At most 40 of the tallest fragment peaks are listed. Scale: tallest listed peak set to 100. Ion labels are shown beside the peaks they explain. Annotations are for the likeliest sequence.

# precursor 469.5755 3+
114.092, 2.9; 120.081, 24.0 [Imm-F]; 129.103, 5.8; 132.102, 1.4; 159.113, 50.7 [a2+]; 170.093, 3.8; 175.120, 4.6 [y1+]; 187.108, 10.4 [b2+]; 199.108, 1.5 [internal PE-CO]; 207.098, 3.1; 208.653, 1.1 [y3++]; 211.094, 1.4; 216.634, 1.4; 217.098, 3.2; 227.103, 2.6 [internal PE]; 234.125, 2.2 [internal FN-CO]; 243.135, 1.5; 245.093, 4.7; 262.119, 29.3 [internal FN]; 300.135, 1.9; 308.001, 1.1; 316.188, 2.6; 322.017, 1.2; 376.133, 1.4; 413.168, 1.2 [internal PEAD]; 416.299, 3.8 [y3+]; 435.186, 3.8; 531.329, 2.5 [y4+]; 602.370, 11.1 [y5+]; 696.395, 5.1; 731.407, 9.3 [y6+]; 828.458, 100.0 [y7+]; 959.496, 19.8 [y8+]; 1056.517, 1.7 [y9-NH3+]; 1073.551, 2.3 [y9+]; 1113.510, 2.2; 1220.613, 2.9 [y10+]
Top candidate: SVFNMPEADLKR
Match confidence: secure
Also possible: -
Modifications: none
Molecular formula: C61H99N17O19S
Monoisotopic mass: 1405.7024 Da
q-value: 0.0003
From protein: Sodium/potassium/calcium exchanger 5 (SLC24A5, Q71RS6)
Position in protein: 294-305
Species: Homo sapiens
Precursor neutral mass: 1405.705 Da

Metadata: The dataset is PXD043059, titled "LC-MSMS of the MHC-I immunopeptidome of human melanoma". Species of origin: Homo sapiens. Recorded for this sample: extract: MHC class I immunoprecipitated peptides. No protease step here; the peptides were measured undigested. The mass spectrometer was orbitrap.